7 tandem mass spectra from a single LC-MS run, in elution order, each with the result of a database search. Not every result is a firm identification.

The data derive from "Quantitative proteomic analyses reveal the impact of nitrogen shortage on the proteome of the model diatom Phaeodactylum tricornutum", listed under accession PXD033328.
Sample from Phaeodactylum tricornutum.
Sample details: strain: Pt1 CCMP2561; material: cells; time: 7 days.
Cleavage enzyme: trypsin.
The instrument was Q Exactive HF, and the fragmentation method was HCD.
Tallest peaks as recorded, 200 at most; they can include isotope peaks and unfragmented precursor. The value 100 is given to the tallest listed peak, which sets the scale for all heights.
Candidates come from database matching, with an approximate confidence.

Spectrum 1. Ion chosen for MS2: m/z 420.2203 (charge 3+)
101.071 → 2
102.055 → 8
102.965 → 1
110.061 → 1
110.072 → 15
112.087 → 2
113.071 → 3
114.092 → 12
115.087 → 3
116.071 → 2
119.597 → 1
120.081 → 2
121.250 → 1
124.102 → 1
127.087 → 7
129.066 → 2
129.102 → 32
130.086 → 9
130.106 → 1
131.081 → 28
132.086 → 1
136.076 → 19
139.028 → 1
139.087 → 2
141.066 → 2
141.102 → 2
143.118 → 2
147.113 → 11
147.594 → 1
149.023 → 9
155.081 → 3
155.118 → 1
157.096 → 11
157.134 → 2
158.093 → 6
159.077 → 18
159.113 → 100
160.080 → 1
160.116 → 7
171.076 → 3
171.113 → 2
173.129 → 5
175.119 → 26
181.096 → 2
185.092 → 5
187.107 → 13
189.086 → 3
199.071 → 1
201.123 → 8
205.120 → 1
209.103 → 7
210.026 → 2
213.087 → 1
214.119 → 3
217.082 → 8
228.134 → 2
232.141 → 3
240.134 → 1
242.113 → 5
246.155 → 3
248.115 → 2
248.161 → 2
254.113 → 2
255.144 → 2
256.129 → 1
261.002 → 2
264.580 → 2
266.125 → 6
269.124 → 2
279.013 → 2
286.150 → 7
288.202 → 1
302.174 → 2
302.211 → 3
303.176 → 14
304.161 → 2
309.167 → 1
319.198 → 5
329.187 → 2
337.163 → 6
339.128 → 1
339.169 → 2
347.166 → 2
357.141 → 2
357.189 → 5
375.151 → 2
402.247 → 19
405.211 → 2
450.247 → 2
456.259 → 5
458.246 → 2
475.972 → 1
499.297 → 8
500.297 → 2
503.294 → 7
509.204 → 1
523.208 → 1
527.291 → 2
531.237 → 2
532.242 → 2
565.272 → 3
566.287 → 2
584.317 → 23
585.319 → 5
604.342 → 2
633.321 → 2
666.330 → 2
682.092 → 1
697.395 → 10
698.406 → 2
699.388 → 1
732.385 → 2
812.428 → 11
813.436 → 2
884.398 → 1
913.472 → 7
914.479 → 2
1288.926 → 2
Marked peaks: imm(H) = 110.072, y2-NH3^2 = 116.071, y1-H2O = 129.102, y1-NH3 = 130.086, y1-H2O iso1 = 130.106, y1 = 147.113, a2 = 159.113, a2 iso1 = 160.116, b2 = 187.107, y2 = 248.161, y5-H2O^2 = 255.144, b3-H2O = 256.129, int GAH = 266.125, y3-NH3 = 302.174, y3 = 319.198, int GAHA = 337.163, int SATD = 375.151, y4 = 456.259, y5 = 527.291, y6 = 584.317, y6 iso1 = 585.319, y7 = 697.395, y8 = 812.428, y8 iso1 = 813.436, y9 = 913.472, y9 iso1 = 914.479
Suggested sequence: SVSATDLGAHATK at M+1 - firm, 99%
Modifications: none
Backbone bonds with an ion: 10 of 12
Protein match: Thiolase N-terminal domain-containing protein (PTTT1_LOCUS10788, A0A8J9X0C4)

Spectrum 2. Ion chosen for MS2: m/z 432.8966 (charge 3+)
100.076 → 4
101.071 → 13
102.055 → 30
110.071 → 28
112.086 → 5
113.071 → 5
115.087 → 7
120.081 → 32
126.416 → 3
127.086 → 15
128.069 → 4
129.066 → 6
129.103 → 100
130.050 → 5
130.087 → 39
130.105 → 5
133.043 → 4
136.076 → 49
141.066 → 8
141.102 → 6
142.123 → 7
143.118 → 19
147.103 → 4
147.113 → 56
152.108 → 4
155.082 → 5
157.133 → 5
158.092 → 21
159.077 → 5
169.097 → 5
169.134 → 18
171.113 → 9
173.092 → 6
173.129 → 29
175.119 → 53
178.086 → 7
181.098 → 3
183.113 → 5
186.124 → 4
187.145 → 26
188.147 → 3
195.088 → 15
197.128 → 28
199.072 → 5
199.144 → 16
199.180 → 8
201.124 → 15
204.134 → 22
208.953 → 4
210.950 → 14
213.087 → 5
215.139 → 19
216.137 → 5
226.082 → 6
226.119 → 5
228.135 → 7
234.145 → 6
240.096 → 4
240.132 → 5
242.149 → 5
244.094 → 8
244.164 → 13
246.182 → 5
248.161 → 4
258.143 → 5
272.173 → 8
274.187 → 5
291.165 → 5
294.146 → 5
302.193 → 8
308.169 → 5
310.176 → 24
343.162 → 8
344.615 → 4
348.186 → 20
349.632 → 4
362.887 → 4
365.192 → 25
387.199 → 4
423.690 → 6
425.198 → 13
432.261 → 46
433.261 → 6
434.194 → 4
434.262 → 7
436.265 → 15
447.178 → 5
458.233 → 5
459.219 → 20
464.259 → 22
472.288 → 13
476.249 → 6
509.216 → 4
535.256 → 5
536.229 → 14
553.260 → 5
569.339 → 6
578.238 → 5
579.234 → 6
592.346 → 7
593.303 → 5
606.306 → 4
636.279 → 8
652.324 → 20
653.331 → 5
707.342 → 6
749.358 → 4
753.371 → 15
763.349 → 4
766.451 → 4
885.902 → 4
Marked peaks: imm(Q) = 101.071, imm(E) = 102.055, imm(H) = 110.071, y1-H2O = 129.103, y1-NH3 = 130.087, y1-H2O iso1 = 130.105, y1 = 147.113, y2-H2O = 186.124, b2 = 195.088, y2 = 204.134, int GIG = 228.135, y3 = 291.165, b3 = 308.169, int VEN = 343.162, y4 = 348.186, b4 = 365.192, a5 = 436.265, y5-H2O = 458.233, y5-NH3 = 459.219, b5 = 464.259, y5 = 476.249, b6 = 593.303, b7 = 707.342
Suggested sequence: HGIGVENLQGSGK at M+1 - firm, 99%
Modifications: none
Backbone bonds with an ion: 11 of 12
Protein match: Acetyl-coa carboxylase (ACC1, B7G7S4)

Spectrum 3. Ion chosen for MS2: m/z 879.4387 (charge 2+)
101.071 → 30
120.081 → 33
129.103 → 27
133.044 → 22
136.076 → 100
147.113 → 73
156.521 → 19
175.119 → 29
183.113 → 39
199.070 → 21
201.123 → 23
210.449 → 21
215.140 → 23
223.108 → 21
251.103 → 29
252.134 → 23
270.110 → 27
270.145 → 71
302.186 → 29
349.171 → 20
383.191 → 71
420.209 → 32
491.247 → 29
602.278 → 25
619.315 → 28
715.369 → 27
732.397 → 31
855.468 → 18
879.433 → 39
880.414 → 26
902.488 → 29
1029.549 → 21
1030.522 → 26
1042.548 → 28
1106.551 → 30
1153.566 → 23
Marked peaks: imm(Q) = 101.071, y1-H2O = 129.103, imm(Y) = 136.076, y1 = 147.113, b2-H2O = 183.113, b2 = 201.123, int SY-CO = 223.108, int SY = 251.103, b3-H2O = 270.145, y3 = 349.171, y4 = 420.209, y5 = 491.247, y6-NH3 = 602.278, y6 = 619.315, y7-NH3 = 715.369, y7 = 732.397, y9 = 902.488, y11-CH4SO = 1042.548, y11 = 1106.551
Suggested sequence: VTSYAQGM[Oxidation]GIIQAASDK at M+2 - firm, 99%
Modifications: oxidation on M8
Backbone bonds with an ion: 9 of 16
Protein match: 6-phosphogluconate dehydrogenase, decarboxylating (PTTT1_LOCUS53781, A0A8J9TGI3)

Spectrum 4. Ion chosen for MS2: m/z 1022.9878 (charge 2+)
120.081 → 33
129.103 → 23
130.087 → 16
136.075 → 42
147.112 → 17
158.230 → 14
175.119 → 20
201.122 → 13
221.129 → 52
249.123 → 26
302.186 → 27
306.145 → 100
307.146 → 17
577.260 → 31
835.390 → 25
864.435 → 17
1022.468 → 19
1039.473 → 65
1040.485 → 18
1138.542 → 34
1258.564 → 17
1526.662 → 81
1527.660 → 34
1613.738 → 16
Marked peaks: imm(F) = 120.081, y1 = 175.119, a2 = 221.129, b2 = 249.123, b3 = 306.145, b3 iso1 = 307.146, y9 = 835.390, y11 = 1039.473, y11 iso1 = 1040.485, y12 = 1138.542, y16 = 1526.662, y16 iso1 = 1527.660
Suggested sequence: TFGLVGSEDVGFATESGGASR at M+1 - good, 90%
Modifications: none
Backbone bonds with an ion: 7 of 20
Protein match: cysteine--tRNA ligase (PHATRDRAFT_26346, B7FUX6)

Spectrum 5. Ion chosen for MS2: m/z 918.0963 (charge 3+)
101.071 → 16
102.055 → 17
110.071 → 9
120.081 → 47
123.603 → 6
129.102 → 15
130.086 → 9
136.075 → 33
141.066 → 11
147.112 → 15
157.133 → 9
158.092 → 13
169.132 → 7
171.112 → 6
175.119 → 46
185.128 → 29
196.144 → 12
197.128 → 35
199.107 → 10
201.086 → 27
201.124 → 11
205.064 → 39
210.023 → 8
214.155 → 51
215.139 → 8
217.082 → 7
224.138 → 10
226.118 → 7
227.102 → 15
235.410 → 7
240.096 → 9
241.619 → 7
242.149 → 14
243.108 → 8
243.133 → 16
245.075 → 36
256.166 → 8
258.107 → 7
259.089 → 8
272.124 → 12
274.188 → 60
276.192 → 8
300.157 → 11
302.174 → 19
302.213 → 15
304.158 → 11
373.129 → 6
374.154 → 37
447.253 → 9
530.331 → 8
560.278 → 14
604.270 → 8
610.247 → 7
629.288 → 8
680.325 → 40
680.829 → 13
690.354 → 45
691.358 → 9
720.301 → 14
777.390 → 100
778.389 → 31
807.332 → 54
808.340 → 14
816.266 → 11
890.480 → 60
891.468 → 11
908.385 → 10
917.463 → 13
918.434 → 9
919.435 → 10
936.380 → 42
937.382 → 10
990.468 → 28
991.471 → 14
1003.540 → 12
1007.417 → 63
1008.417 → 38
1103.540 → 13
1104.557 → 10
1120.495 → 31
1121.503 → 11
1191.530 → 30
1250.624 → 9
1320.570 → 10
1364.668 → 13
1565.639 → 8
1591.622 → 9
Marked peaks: imm(Q) = 101.071, imm(E) = 102.055, imm(F) = 120.081, a2 = 157.133, y1-NH3 = 158.092, y1 = 175.119, b2 = 185.128, b3 = 256.166, y5-NH3^2 = 272.124, y2 = 274.188, y5 = 560.278, y6 = 720.301, y7 = 807.332, y7 iso1 = 808.340, y17-H2O^2 = 908.385, y8 = 936.380, y8 iso1 = 937.382, y9 = 1007.417, y9 iso1 = 1008.417, y10 = 1120.495, y10 iso1 = 1121.503, y11 = 1191.530, y12 = 1320.570
Suggested sequence: IAAQEGFTVEQNAAEAIAESC[Carbamidomethyl]GNDVR at M+2 - good, 90%
Modifications: carbamidomethylation on C21
Backbone bonds with an ion: 12 of 25
Protein match: Replication factor C subunit 1 (PHATR_43994, B5Y507)

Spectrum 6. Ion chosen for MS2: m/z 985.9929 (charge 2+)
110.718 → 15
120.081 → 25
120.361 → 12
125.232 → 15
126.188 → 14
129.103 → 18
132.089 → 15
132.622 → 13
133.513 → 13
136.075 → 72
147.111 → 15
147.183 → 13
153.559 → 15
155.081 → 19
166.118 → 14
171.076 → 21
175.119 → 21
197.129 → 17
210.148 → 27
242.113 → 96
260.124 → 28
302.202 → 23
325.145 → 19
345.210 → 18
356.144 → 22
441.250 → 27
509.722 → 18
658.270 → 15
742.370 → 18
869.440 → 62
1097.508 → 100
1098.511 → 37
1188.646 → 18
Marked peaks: imm(F) = 120.081, y1-H2O = 129.103, y1 = 147.111, b2-H2O = 171.076, b3-H2O = 242.113, b3 = 260.124, int PEE = 356.144, y3 = 441.250, y6 = 742.370, y9 = 1097.508, y9 iso1 = 1098.511
Suggested sequence: TSAIATQSIPEETAEFFK at M+1 - good, 90%
Modifications: none
Backbone bonds with an ion: 5 of 17
Protein match: RNA helicase (PHATRDRAFT_27821, B7G0R3)

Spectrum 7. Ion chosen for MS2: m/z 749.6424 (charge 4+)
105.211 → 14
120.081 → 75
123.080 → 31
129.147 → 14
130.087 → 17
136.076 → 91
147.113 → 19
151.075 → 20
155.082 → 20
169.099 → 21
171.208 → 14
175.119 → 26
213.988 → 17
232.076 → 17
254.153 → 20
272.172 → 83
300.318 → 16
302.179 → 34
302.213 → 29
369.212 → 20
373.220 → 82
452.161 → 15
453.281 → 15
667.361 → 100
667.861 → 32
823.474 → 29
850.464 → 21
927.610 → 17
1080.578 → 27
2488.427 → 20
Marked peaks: imm(Y) = 136.076, int PG = 155.082, y1 = 175.119, int AC[Carbamidomethyl] = 232.076, b4 = 369.212, y3 = 373.220, y13^2 = 667.361, y13^2 iso1 = 667.861, y7 = 823.474, y10 = 1080.578
Suggested sequence: LSPAIGELAC[Carbamidomethyl]YDIVGTPGVAADLSHIPTR at M+2 - tentative, 60%